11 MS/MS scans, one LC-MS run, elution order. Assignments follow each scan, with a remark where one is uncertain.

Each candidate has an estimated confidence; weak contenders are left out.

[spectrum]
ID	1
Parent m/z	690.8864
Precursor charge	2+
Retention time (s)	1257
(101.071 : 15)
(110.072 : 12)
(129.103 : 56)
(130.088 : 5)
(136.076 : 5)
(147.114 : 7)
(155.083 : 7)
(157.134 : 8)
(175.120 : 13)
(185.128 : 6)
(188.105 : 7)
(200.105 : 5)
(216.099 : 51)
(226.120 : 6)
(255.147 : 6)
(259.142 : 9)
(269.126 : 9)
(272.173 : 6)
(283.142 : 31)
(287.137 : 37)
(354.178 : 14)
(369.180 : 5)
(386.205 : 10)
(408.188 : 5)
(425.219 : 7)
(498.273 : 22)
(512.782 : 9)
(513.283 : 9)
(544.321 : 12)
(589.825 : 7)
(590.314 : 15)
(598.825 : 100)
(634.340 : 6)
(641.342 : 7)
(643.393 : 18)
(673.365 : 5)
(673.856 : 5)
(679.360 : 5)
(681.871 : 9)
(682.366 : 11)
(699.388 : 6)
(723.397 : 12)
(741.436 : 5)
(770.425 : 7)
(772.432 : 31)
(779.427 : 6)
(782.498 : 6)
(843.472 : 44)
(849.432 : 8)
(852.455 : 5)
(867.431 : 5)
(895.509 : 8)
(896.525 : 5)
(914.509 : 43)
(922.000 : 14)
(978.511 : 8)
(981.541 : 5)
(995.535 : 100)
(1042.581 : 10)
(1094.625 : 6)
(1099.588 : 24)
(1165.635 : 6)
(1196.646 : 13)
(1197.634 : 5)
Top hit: LAPGQAAEVNLAAR 0.99
Modified residues: none
Precursor mass error: +4.4 ppm
Protein match: SAM-dependent methyltransferase, MidA family (SAMN02745219_02514, A0A1M6J5F2)
Assignments: 101.071 [immonium Q] | 157.134 [a2] | 175.120 [y1] | 185.128 [b2] | 226.120 [int APG] | 283.142 [int PGQ] | 354.178 [int APGQ] | 425.219 [int PGQAA] | 512.782 [y10-H2O++] | 513.283 [y10-H2O++ isotope] | 544.321 [y5] | 589.825 [y12-H2O++] | 590.314 [y12-NH3++] | 598.825 [y12++] | 634.340 [y13++] | 643.393 [y6] | 681.871 [precursor-H2O++] | 682.366 [precursor-NH3++] | 772.432 [y7] | 843.472 [y8] | 914.509 [y9] | 1042.581 [y10] | 1099.588 [y11] | 1196.646 [y12]

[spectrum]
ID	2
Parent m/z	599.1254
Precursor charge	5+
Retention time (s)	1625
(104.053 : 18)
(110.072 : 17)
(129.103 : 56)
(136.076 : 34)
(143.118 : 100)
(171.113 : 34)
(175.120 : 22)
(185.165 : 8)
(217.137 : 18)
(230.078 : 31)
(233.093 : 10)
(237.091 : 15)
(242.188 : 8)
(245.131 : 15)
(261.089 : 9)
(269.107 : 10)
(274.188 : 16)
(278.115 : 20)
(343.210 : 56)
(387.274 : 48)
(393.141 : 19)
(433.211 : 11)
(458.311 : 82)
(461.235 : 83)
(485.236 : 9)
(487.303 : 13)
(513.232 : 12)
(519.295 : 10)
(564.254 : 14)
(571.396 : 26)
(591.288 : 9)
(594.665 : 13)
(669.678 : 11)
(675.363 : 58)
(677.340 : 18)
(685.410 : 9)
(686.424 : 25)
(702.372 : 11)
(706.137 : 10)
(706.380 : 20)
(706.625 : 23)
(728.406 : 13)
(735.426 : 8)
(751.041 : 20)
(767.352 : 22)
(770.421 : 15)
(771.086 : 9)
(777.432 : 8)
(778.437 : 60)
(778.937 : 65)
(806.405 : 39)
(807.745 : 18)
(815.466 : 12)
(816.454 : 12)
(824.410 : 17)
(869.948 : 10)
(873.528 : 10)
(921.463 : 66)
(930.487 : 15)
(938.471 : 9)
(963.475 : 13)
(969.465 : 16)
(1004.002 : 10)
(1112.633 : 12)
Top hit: AVMLMHPIKPELKGKDMAADEDLALVR 0.90
Modified residues: none
Precursor mass error: +5.0 ppm
Protein match: Methyl-accepting chemotaxis sensory transducer with Cache sensor (SAMN02745219_02457, A0A1M6IZA0)
Assignments: 104.053 [immonium M] | 110.072 [immonium H] | 143.118 [a2] | 171.113 [b2] | 175.120 [y1] | 274.188 [y2] | 387.274 [y3] | 458.311 [y4] | 513.232 [int MLMH] | 571.396 [y5] | 686.424 [y6] | 770.421 [y21+++] | 807.745 [b22+++] | 815.466 [y7] | 930.487 [y8]
Apparently also in the isolation window: DNYMGMVAAAR (2+, m/z 599.77): 230.078 [b2] | 393.141 [b3] | 487.303 [y5] | 675.363 [y7] | 806.405 [y8] | 969.465 [y9]

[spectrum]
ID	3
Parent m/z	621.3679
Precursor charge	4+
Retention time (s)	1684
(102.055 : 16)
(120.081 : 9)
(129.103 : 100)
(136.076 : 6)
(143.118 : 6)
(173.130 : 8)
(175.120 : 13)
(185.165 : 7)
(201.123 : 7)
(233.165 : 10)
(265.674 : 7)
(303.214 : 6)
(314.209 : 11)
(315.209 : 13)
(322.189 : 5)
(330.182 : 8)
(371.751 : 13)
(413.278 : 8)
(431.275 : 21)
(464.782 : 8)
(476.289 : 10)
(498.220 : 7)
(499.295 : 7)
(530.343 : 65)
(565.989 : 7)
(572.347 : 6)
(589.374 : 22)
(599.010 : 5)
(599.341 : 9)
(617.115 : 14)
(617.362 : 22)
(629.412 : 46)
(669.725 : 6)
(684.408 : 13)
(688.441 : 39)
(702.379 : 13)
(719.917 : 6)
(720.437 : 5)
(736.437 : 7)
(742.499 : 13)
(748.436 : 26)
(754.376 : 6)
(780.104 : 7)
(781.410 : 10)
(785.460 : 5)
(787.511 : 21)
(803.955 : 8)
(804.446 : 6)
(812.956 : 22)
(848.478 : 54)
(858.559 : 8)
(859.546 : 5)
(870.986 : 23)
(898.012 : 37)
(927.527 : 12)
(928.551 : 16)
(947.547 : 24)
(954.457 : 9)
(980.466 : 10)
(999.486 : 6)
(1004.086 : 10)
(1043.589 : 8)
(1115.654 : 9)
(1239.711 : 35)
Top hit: KFSIIVVAEGAKPVDGELVVQKR 0.99
Modified residues: none
Precursor mass error: +4.3 ppm
Protein match: ATP-dependent 6-phosphofructokinase (pfkA, A0A1M6DFJ2)
Assignments: 102.055 [immonium E] | 120.081 [immonium F] | 173.130 [int SI-CO] | 175.120 [y1] | 201.123 [int SI] | 265.674 [y4++] | 303.214 [y2] | 314.209 [int SII] | 315.209 [y5++] | 371.751 [y6++] | 413.278 [int SIIV] | 431.275 [y3] | 464.782 [y8++] | 476.289 [b4] | 498.220 [int PVDGE] | 499.295 [y14+++] | 530.343 [y4] | 565.989 [y16+++] | 572.347 [b5-NH3] | 589.374 [b5] | 599.010 [y17+++] | 599.341 [y17+++ isotope] | 617.115 [precursor-NH3++++] | 617.362 [precursor-NH3++++ isotope] | 629.412 [y5] | 669.725 [y19+++] | 684.408 [y12++] | 688.441 [b6] | 719.917 [y13++] | 720.437 [b14++] | 736.437 [y21+++] | 742.499 [y6] | 748.436 [y14++] | 785.460 [y22+++] | 787.511 [b7] | 803.955 [y15-H2O++] | 804.446 [y15-NH3++] | 812.956 [y15++] | 848.478 [y16++] | 870.986 [b17++] | 898.012 [y17++] | 927.527 [b18++] | 928.551 [y8] | 947.547 [y18++] | 1004.086 [y19++] | 1043.589 [y9] | 1115.654 [b11] | 1239.711 [y11]

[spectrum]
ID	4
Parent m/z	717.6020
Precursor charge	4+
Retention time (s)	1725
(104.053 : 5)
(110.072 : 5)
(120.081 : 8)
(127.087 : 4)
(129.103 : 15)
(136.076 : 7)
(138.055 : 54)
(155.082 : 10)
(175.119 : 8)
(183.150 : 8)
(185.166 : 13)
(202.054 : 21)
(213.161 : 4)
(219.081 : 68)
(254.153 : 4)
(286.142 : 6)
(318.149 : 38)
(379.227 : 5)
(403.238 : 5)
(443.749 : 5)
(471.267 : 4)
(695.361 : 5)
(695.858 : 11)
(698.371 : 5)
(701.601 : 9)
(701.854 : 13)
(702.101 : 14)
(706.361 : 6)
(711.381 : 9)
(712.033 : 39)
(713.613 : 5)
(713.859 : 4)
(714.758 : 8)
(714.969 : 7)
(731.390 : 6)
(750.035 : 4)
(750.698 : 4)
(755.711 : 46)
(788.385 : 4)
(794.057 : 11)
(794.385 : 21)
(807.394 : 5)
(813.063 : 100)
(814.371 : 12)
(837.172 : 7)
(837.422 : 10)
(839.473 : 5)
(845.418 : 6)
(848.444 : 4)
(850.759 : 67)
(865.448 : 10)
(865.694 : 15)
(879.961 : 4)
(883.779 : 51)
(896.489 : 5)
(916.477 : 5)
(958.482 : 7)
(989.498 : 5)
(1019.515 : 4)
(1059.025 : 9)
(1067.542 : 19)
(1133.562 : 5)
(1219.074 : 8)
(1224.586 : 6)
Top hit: AM(+15.99)VIGDMPFMSYHISREEALRNAGR 0.90
Modified residues: oxidation on M2
Precursor mass error: +3.9 ppm
Protein match: 3-methyl-2-oxobutanoate hydroxymethyltransferase (panB, A0A1M6DZG1)
Assignments: 104.053 [immonium M] | 110.072 [immonium H] | 120.081 [immonium F] | 136.076 [immonium Y] | 155.082 [b2-CH4SO] | 175.119 [y1] | 185.166 [int VI-CO] | 213.161 [int VI] | 219.081 [b2] | 254.153 [b3-CH4SO] | 286.142 [int IGD] | 318.149 [b3] | 379.227 [y7++] | 443.749 [y8++] | 701.601 [precursor-CH4SO++++] | 701.854 [precursor-CH4SO++++ isotope] | 702.101 [precursor-CH4SO++++ 2nd isotope] | 712.033 [y18+++] | 755.711 [y19+++] | 794.057 [y20+++] | 794.385 [y20+++ isotope] | 813.063 [y21+++] | 850.759 [y22+++] | 879.961 [y15++] | 883.779 [y23+++] | 1059.025 [y18-NH3++] | 1067.542 [y18++] | 1219.074 [y21++]

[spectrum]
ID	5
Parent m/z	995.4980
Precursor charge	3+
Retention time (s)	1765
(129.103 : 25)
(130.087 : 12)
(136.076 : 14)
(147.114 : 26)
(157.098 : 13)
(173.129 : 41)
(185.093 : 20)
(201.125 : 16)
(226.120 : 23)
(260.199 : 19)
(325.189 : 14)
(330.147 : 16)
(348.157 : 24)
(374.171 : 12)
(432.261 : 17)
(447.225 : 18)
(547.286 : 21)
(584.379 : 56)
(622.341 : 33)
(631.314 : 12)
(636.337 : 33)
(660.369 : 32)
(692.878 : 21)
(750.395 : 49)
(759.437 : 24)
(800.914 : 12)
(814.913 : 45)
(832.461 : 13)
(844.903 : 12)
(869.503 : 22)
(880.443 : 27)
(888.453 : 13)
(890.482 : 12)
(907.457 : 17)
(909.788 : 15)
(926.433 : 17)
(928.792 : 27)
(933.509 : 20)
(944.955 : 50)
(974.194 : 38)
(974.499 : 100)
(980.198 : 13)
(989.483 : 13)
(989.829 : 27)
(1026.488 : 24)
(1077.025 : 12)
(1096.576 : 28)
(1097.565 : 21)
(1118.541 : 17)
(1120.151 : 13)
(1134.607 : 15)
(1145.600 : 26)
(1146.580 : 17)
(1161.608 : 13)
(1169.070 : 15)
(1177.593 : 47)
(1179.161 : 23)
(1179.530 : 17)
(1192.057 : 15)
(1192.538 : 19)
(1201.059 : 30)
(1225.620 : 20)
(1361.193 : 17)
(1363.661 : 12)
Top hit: SLGPFEPHRLHLDEMEYTTM(+15.99)PQVLK 0.99
Modified residues: oxidation on M20
Precursor mass error: +5.0 ppm
Protein match: Fructose-1,6-bisphosphate aldolase/phosphatase (fbp, A0A1M6EZI1)
Assignments: 129.103 [y1-H2O] | 130.087 [y1-NH3] | 136.076 [immonium Y] | 147.114 [y1] | 173.129 [a2] | 201.125 [b2] | 226.120 [int PQ] | 260.199 [y2] | 325.189 [int PQV] | 374.171 [int PFE] | 584.379 [y5] | 631.314 [b6] | 636.337 [b11++] | 692.878 [b12++] | 750.395 [b13++] | 814.913 [b14++] | 832.461 [y7] | 880.443 [b15++] | 909.788 [y22+++] | 928.792 [y23+++] | 933.509 [y8] | 944.955 [b16++] | 989.483 [precursor-H2O+++] | 989.829 [precursor-NH3+++] | 1026.488 [b17++] | 1077.025 [b18++] | 1096.576 [y9] | 1118.541 [b19-H2O++] | 1134.607 [b10] | 1169.070 [y19-NH3++] | 1177.593 [y19++] | 1192.057 [b20-H2O++] | 1192.538 [b20-NH3++] | 1201.059 [b20++] | 1225.620 [y10]

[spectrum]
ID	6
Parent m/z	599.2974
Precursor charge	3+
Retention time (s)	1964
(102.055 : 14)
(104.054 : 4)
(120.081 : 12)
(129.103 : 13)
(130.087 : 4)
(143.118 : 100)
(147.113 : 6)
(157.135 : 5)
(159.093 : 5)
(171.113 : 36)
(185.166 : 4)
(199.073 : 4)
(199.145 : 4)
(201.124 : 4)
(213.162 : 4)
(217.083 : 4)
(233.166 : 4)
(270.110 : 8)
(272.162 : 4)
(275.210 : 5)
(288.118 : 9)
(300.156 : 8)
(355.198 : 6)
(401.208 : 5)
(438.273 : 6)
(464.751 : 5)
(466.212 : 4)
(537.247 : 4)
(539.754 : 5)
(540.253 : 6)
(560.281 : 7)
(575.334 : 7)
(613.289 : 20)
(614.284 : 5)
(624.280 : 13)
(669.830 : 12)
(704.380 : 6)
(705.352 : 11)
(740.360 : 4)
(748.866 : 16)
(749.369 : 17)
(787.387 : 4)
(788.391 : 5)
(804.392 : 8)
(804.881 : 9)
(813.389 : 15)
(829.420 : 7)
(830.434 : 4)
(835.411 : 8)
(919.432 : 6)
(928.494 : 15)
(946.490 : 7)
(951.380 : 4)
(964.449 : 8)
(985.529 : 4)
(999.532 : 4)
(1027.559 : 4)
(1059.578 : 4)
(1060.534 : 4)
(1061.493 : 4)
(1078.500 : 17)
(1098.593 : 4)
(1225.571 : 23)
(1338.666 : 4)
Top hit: GLESAIFNEMEHYKK 0.99
Modified residues: none
Precursor mass error: +5.2 ppm
Protein match: Aminotransferase (SAMN02745219_00355, A0A1M6B9D4)
Assignments: 102.055 [immonium E] | 104.054 [immonium M] | 120.081 [immonium F] | 129.103 [y1-H2O] | 130.087 [y1-NH3] | 143.118 [a2] | 147.113 [y1] | 171.113 [b2] | 199.073 [int ES-H2O] | 217.083 [int ES] | 270.110 [int ESA-H2O] | 272.162 [a3] | 275.210 [y2] | 288.118 [int ESA] | 300.156 [b3] | 438.273 [y3] | 539.754 [y8++] | 540.253 [y8++ isotope] | 575.334 [y4] | 613.289 [y9++] | 669.830 [y10++] | 704.380 [y5] | 705.352 [y11++] | 740.360 [y12-NH3++] | 748.866 [y12++] | 749.369 [y12++ isotope] | 804.392 [y13-H2O++] | 804.881 [y13-NH3++] | 813.389 [y13++] | 835.411 [y6] | 964.449 [y7] | 1078.500 [y8] | 1225.571 [y9] | 1338.666 [y10]

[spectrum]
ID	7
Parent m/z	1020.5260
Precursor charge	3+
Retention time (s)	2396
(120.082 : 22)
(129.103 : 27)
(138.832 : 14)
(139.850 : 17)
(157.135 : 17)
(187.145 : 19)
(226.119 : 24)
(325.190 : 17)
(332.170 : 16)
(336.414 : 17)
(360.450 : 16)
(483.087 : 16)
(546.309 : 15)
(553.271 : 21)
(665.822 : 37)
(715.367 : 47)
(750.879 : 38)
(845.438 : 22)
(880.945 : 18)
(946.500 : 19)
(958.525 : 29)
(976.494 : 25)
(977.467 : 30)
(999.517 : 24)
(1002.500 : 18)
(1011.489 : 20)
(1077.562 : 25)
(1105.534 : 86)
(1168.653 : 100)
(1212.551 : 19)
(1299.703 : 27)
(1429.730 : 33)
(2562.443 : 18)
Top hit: TLQREYGQEPQVAIM(+15.99)MPILEGLDGVQK 0.90
Modified residues: oxidation on M15
Precursor mass error: +3.1 ppm
Protein match: Tyrosine--tRNA ligase (tyrS, A0A1M6F513)
Assignments: 129.103 [y1-H2O] | 187.145 [a2] | 226.119 [int PQ] | 325.190 [b3-H2O] | 553.271 [b9++] | 665.822 [b11++] | 715.367 [b12++] | 750.879 [b13++] | 845.438 [y8] | 880.945 [b15++] | 958.525 [y9] | 976.494 [b8] | 1105.534 [b9] | 1168.653 [y11] | 1299.703 [y12] | 1429.730 [b12]

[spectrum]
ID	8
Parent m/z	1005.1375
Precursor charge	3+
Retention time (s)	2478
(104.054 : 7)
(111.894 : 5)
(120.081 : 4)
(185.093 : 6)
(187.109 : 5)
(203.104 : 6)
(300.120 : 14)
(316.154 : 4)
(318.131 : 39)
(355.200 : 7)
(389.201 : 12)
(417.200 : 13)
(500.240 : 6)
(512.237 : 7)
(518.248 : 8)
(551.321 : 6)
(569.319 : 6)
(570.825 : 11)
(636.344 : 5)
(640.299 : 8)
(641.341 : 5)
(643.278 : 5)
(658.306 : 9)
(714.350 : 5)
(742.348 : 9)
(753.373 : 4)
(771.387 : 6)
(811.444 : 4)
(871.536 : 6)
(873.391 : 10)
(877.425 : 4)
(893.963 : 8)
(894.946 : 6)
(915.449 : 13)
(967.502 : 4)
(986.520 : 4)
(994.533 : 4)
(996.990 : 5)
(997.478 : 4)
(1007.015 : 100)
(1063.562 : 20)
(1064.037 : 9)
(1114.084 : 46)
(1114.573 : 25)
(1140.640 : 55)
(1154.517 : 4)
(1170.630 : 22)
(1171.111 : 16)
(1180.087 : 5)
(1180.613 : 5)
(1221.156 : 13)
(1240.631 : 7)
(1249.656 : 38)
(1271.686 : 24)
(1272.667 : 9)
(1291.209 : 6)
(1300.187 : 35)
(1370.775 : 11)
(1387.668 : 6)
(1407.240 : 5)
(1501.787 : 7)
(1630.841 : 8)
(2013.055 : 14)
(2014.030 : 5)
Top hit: GFMQELSNNYPFVVM(+15.99)DNEAGLEHLSR 0.60
Assignments: 104.054 [immonium M] | 120.081 [immonium F] | 318.131 [b3-H2O] | 641.341 [y5] | 811.444 [y7] | 915.449 [y16++] | 996.990 [y17++] | 1154.517 [y20++]
Apparently also in the isolation window: TTDVTGTITLPEGVEMVMPGDNVRLEIK (3+, m/z 1005.85): 203.104 [b2] | 417.200 [b4] | 518.248 [b5] | 871.536 [y7] | 1140.640 [y10] | 1271.686 [y11] | 1501.787 [y13] | 1630.841 [y14]

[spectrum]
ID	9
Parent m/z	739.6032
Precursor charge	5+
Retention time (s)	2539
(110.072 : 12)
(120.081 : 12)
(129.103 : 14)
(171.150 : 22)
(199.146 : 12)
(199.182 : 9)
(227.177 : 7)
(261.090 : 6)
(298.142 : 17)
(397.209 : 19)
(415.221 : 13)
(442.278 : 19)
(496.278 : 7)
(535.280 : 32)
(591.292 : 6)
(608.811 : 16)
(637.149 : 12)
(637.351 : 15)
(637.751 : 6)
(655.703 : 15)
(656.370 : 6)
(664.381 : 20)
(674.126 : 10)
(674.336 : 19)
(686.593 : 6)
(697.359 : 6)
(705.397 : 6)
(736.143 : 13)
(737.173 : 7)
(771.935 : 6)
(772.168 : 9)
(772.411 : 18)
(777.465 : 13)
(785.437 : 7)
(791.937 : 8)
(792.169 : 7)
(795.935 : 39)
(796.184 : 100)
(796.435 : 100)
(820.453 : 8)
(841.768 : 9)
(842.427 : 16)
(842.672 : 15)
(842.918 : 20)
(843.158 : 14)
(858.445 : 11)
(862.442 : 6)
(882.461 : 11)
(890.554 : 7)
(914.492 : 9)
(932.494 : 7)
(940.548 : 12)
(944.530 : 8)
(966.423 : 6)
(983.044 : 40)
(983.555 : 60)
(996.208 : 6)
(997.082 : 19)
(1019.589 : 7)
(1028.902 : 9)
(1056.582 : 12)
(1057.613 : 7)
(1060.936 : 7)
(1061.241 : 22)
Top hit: VVDTVPPGVVFTSFHFPEVAINKLTNTARDPVAR 0.60
Assignments: 110.072 [immonium H] | 120.081 [immonium F] | 171.150 [a2] | 199.146 [b2] | 397.209 [b4-H2O] | 415.221 [b4] | 442.278 [y4] | 496.278 [b5-H2O] | 655.703 [y18+++] | 820.453 [y15++] | 983.044 [y18++] | 996.208 [y27+++] | 1056.582 [y19++]

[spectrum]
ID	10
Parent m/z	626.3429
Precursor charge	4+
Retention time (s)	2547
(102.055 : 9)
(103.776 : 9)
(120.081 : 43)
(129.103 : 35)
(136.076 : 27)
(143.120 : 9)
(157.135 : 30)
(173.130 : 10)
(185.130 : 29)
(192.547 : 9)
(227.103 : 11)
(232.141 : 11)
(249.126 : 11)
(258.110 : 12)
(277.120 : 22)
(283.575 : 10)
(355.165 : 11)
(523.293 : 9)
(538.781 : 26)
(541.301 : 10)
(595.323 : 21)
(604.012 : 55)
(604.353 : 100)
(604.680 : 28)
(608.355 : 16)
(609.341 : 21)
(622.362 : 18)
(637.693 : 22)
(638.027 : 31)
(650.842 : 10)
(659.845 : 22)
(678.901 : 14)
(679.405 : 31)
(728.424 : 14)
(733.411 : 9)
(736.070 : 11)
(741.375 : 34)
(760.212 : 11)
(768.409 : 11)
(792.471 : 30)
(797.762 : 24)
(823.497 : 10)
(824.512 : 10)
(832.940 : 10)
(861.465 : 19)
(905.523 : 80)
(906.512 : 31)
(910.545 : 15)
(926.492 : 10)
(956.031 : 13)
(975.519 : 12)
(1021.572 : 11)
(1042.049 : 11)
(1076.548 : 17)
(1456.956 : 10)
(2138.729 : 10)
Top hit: ALFEMTPEQVIEEVKISGLRGR 0.90
Modified residues: none
Precursor mass error: +4.5 ppm
Protein match: NADH-quinone oxidoreductase subunit F (SAMN02745219_03254, A0A1M6LVU7)
Assignments: 102.055 [immonium E] | 120.081 [immonium F] | 157.135 [a2] | 185.130 [b2] | 232.141 [y2] | 355.165 [int PEQ] | 604.012 [y16+++] | 622.362 [y11++] | 637.693 [y17+++] | 638.027 [y17+++ isotope] | 678.901 [y12++] | 728.424 [y13++] | 792.471 [y14++] | 905.523 [y16++] | 956.031 [y17++] | 1021.572 [y18++]
Apparently also in the isolation window: LGQELIKQIYELTNQEPFKGR (4+, m/z 626.85): 541.301 [b5] | 861.465 [y7] | 910.545 [b8] | 1076.548 [y9]

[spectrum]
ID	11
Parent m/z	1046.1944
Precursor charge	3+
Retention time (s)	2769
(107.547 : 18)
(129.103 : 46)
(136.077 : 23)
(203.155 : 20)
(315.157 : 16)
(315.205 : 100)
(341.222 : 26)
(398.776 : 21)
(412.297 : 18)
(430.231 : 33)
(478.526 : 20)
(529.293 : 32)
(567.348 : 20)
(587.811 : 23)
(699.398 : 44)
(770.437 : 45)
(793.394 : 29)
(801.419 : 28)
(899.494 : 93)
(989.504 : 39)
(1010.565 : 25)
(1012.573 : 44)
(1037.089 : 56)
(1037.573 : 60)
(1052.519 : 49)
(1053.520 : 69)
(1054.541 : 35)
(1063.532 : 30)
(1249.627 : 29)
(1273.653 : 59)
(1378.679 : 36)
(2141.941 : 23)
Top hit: VKALPDGMGFNALTGEYVNM(+15.99)IEAGIVDPAK 0.90
Modified residues: oxidation on M20
Precursor mass error: -0.2 ppm
Protein match: Chaperonin GroEL (groEL, A0A1M6E6S5)
Assignments: 129.103 [y1-H2O] | 136.077 [immonium Y] | 315.205 [y3] | 341.222 [int AGIV] | 412.297 [b4] | 430.231 [y4] | 529.293 [y5] | 699.398 [y7] | 770.437 [y8] | 801.419 [b16++] | 899.494 [y9] | 989.504 [b19++] | 1012.573 [y10] | 1052.519 [y20-NH3++] | 1273.653 [y12]

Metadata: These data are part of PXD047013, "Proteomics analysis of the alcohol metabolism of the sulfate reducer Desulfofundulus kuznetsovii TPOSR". Organism of origin: Desulfofundulus sp. TPOSR. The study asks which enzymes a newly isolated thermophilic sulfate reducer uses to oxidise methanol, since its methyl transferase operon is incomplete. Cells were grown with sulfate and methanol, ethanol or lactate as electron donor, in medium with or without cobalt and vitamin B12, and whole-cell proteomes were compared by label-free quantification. Conditions of this sample: strain: TPOSR (DSM 110707); genome: GCF_011393055.1; material: cells; treatment: lactate (20 mM) as electron donor; time: mid-exponential phase. Enzyme: trypsin. Precursors were fragmented using HCD; instrument: Orbitrap Exploris 480.